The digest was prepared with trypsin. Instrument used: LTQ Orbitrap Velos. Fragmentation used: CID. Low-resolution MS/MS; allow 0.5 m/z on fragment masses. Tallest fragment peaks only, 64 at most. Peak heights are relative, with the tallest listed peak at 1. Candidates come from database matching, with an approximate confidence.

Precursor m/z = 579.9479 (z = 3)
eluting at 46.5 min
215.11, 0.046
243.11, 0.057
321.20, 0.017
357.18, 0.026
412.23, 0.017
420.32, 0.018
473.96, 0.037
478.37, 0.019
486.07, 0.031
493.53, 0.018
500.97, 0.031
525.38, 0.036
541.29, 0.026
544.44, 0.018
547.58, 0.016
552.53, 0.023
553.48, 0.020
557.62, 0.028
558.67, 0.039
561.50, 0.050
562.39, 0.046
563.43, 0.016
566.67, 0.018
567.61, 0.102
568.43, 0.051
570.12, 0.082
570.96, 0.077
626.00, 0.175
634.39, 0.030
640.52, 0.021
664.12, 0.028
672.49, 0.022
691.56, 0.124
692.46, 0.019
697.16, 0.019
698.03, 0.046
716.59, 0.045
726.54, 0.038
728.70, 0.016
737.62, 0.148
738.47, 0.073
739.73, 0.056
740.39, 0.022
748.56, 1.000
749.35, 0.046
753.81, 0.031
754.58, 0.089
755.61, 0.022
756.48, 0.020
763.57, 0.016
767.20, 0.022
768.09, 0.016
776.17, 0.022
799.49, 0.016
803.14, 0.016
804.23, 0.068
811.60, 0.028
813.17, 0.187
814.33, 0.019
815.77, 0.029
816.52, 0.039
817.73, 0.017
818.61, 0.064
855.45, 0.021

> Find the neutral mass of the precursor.
(m/z − 1.00728) × 3 = 1736.822 Da.

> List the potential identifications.
LENMSYSQLM[Oxidation]GALHK, 0.98

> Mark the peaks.
525.38 (y5) | 672.49 (y6) | 500.97 (y9 2+) | 626.00 (y11 2+) | 691.56 (y12 2+) | 748.56 (y13 2+) | 813.17 (y14 2+) | 243.11 (b2) | 357.18 (b3) | 215.11 (a2)